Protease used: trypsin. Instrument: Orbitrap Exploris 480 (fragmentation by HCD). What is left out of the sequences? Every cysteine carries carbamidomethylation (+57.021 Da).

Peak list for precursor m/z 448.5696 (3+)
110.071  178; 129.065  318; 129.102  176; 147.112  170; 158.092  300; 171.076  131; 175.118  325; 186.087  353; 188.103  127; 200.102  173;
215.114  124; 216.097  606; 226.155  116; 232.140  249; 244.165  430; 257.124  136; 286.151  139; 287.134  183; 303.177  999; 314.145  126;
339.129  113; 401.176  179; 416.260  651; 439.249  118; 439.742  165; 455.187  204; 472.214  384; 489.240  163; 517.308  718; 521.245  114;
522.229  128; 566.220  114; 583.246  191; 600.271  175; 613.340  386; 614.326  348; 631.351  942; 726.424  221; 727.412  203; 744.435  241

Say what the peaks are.
y1	175.118
y2	232.140
y3	303.177
y4	416.260
y5	517.308
y6	631.351
y7	744.435
b2	216.097
b3	287.134
b4	401.176
b5	472.214
b6	600.271
y1-NH3	158.092
y2-NH3	215.114
y3-NH3	286.151
y6-H2O	613.340
y6-NH3	614.326
y7-H2O	726.424
y7-NH3	727.412
b5-NH3	455.187
b6-NH3	583.246
a2	188.103
internal AG	129.065
internal NA	186.087
internal AQ	200.102
internal ANA	257.124
internal NAQ	314.145

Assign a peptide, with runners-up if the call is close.
1. TNANAQINTLAGR, probability 0.99

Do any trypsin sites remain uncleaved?
None were missed.

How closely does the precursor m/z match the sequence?
Calc. m/z 448.5724, error -6.2 ppm.